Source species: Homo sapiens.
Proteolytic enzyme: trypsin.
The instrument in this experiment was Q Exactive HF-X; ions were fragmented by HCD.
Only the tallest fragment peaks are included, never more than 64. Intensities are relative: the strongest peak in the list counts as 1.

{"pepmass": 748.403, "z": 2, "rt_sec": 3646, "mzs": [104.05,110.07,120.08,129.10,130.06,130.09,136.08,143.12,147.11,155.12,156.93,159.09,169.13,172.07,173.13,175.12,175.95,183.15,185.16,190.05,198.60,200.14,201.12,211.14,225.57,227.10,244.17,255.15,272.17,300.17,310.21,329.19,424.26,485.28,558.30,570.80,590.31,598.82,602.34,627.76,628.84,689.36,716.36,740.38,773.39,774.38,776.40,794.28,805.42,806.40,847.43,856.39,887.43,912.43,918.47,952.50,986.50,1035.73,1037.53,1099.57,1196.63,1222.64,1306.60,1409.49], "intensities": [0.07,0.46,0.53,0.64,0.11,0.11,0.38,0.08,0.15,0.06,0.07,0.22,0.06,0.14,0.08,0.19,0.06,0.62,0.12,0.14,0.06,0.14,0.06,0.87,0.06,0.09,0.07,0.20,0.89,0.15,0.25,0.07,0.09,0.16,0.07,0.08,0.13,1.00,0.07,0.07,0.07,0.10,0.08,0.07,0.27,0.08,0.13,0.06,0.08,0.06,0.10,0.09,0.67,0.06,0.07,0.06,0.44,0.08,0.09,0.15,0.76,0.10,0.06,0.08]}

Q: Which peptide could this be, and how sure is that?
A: {"WIPLVNGGTTQGPR": "99%"}

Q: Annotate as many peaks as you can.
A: {"159.09": "immonium W", "172.07": "internal NG", "175.12": "y1", "183.15": "internal IP-CO", "211.14": "internal IP", "255.15": "y2-NH3", "272.17": "y2", "300.17": "b2", "310.21": "internal PLV", "329.19": "y3", "424.26": "internal PLVN", "558.30": "y5", "590.31": "y12-NH3^2", "598.82": "y12^2", "716.36": "y7", "773.39": "y8", "887.43": "y9", "986.50": "y10", "1099.57": "y11", "1196.63": "y12"}

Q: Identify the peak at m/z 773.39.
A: m/z 773.39 represents y8, namely the last 8 residues (GGTTQGPR), charge 1+.

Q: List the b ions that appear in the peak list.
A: b2.